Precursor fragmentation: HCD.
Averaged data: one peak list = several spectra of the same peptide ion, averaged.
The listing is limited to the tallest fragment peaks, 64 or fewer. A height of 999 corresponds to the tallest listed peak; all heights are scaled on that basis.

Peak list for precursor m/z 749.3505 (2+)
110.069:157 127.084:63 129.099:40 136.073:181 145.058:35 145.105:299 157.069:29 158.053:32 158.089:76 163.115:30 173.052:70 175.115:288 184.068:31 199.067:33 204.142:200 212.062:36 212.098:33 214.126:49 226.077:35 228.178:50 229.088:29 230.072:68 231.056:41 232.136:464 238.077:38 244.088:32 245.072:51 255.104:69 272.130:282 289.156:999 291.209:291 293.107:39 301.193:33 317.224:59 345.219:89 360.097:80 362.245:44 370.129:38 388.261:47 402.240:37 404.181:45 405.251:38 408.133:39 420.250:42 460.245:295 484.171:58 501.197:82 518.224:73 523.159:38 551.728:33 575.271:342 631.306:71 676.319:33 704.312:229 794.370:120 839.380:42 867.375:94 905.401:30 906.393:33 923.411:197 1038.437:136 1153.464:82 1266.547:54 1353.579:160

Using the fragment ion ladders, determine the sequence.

The precursor m/z of 749.3505 at charge 2+ translates to a neutral mass of 1496.686 Da.

y series from the C-terminal end, starting value H2O + H+ (19.018):
y1 175.115: +156.097 = R
y2 289.156: +114.041 = N
y3 404.181: +115.025 = D
y4 518.224: +114.043 = N
y5 631.306: +113.082 = L/I
y6 794.370: +163.064 = Y
y7 923.411: +129.041 = E
y8 1038.437: +115.026 = D
y9 1153.464: +115.027 = D
y10 1266.547: +113.083 = L/I
Last y ion to whole peptide (MH+): 231.15 = S with the terminal +144.10

b ions in order from the N-terminus, measured from a proton (1.007):
b1 232.136: +231.129 = S with the terminal +144.10
b2 345.219: +113.083 = L/I
b3 460.245: +115.026 = D
b4 575.271: +115.026 = D
b5 704.312: +129.041 = E
b6 867.375: +163.063 = Y

Answer: the peptide is (+144.10)-SIDDEYINDNR, with calculated mass 1496.687 Da. The steps do not tell L from I, so the letters chosen there are not shown by the ladders.

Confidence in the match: 0.99
Peaks accounted for: 289.156: y2, 232.136: b1, 575.271: b4, 145.105: intact tag, 460.245: b3, 175.115: y1, 272.130: y2-NH3, 704.312: b5, 204.142: a1, 923.411: y7, 136.073: immonium Y, 1038.437: y8, 794.370: y6, 867.375: b6, 345.219: b2, 501.197: y4-NH3, 1153.464: y9, 360.097: int. DDE, 158.089: y1-NH3, 518.224: y4, 631.306: y5, 230.072: int. ND, 317.224: a2, 1266.547: y10, 245.072: int. DE, 404.181: y3, 839.380: a6, 231.056: int. DD, 293.107: int. EY, 408.133: int. DEY, 523.159: int. DDEY, 676.319: a5, 906.393: y7-NH3, 905.401: y7-H2O